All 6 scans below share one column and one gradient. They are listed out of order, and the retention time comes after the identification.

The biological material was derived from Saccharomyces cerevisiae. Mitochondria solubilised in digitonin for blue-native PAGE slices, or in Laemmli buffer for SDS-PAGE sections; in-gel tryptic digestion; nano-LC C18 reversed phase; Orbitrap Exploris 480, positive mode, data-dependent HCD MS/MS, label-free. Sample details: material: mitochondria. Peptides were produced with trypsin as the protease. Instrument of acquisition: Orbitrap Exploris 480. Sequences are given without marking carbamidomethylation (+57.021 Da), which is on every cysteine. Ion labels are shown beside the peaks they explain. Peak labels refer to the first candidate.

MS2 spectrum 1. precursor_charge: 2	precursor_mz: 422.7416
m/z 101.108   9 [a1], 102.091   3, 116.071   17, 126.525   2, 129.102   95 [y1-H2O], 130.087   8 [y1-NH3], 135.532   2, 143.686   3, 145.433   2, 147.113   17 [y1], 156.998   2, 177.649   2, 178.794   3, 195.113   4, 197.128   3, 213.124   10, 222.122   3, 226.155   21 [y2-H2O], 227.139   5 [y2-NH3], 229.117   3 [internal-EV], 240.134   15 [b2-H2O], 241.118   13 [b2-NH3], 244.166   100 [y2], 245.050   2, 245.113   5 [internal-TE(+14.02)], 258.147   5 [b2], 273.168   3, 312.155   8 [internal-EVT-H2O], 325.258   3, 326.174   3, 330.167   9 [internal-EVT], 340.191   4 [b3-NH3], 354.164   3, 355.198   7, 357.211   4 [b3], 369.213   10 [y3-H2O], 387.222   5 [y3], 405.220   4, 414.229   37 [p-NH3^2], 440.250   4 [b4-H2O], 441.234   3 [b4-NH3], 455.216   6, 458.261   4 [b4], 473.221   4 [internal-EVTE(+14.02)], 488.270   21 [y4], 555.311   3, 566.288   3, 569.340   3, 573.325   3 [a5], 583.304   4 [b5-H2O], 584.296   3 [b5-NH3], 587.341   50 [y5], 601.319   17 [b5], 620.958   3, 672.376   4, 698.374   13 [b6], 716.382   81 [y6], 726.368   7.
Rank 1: KEVTE(+14.02)PK 0.90
Eluted at 23.6 min

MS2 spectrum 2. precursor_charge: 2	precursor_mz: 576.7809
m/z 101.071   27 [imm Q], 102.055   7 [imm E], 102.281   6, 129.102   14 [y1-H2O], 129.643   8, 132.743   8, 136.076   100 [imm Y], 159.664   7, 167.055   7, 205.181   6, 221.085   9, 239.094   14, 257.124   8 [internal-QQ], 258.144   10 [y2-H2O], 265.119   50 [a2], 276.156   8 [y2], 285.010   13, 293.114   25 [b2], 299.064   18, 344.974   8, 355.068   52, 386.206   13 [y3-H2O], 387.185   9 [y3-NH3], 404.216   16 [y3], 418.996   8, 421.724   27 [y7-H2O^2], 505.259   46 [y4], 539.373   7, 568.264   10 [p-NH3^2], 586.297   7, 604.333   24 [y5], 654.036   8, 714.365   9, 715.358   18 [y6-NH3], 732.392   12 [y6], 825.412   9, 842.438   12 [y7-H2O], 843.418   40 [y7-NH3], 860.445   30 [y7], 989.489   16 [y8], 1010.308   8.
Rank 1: YEQQVTQQ(+0.98)K 0.98
Eluted at 31.8 min

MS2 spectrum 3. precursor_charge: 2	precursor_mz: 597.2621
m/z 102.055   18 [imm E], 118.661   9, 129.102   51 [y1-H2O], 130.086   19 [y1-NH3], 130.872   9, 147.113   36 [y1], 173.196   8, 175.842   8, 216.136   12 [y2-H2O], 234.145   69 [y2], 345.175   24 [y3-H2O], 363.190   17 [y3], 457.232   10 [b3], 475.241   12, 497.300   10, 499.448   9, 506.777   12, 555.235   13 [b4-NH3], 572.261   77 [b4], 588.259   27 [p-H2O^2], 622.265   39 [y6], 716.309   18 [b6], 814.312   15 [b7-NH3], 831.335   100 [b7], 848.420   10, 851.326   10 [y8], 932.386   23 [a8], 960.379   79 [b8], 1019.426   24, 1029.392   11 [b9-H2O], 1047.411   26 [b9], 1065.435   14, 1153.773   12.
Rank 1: RWNN(+0.98)GSDESK 0.99
Eluted at 25.4 min

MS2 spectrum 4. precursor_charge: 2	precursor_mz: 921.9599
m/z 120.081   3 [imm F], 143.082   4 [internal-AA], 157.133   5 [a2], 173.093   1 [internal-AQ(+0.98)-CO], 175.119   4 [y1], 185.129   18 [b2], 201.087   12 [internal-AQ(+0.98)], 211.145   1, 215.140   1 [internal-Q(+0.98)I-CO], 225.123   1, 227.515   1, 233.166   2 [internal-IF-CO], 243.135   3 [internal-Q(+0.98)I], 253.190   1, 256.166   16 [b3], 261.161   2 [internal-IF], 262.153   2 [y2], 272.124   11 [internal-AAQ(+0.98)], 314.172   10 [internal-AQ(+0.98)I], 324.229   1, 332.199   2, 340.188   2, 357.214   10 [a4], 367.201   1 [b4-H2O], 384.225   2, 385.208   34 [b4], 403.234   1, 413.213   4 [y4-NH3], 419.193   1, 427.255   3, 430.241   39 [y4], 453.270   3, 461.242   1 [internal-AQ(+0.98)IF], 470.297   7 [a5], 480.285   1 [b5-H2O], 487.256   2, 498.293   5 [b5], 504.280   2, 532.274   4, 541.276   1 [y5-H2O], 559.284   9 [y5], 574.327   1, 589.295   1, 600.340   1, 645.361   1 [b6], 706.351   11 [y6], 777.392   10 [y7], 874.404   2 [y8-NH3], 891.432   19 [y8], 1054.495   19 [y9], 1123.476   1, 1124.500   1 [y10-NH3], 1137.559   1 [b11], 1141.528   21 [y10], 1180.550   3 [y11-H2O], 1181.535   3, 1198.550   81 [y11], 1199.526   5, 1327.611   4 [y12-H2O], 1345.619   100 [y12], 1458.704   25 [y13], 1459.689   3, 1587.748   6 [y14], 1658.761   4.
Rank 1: LAAQ(+0.98)IFGSYNAFEPASR 0.90
Eluted at 124.0 min

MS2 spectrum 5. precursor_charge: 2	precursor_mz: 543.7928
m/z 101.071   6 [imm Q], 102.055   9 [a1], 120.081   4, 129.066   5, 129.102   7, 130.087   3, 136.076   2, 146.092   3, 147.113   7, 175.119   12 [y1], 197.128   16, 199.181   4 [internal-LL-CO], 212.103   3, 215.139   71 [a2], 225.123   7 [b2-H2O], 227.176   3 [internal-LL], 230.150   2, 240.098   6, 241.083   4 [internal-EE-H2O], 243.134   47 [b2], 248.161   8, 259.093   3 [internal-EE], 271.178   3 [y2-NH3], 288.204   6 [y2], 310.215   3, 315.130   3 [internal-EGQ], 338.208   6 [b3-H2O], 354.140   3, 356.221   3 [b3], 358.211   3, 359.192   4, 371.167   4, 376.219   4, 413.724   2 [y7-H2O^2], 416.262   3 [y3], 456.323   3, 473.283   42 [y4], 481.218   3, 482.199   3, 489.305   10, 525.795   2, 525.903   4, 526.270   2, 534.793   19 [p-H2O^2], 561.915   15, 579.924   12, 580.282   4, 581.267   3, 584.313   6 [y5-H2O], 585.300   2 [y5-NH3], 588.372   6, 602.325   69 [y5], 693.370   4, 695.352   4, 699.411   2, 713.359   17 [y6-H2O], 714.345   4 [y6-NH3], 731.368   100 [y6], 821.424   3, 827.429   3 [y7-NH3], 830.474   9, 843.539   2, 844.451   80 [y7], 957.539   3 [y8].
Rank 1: ELLEEGQLR 0.99
Eluted at 76.4 min

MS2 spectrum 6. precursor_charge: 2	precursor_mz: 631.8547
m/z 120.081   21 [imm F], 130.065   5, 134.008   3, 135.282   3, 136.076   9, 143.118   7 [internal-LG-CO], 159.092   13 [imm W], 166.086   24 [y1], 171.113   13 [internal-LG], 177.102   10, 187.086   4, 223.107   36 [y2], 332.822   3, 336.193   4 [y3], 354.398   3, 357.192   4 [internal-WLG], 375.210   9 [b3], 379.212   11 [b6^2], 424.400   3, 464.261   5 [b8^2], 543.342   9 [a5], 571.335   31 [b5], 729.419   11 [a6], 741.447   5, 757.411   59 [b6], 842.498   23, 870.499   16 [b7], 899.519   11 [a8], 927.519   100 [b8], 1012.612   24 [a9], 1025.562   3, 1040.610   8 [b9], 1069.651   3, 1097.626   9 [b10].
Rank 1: RAFPVWLGIGF 0.99
Eluted at 146.5 min